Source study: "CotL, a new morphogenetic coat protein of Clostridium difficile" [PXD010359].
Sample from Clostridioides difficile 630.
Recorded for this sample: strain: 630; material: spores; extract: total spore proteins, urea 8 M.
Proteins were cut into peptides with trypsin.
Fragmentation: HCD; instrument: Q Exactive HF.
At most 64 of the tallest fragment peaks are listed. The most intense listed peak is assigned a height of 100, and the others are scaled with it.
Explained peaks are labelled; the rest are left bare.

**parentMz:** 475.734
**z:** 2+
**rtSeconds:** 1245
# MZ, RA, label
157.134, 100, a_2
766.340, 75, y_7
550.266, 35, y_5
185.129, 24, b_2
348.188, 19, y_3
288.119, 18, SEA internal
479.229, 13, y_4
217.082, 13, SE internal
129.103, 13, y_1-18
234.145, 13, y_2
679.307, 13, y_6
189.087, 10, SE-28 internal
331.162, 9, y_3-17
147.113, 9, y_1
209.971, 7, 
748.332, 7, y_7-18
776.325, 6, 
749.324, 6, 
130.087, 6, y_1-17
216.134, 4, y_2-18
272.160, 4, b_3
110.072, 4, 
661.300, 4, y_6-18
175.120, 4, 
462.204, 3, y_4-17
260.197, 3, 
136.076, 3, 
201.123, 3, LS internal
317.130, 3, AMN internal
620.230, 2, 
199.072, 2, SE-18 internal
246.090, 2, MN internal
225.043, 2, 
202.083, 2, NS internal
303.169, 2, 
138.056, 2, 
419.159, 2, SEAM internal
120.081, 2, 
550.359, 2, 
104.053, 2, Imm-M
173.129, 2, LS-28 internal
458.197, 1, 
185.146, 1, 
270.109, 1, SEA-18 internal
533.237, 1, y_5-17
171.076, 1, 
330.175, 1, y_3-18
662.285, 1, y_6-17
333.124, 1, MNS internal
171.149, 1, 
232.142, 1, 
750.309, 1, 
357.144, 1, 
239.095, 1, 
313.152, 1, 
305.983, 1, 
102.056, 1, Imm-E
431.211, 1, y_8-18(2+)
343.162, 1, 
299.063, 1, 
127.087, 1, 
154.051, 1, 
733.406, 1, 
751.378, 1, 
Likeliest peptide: ALSEAMNSK
How sure: confident, 99%
Modifications: none | Molecular formula: C38H67N11O15S | Bond coverage: 7 of 8 | From protein: ABC-type transport system, methionine-specific substrate-binding lipoprotein (metQ, Q18C11) | Organism: Clostridioides difficile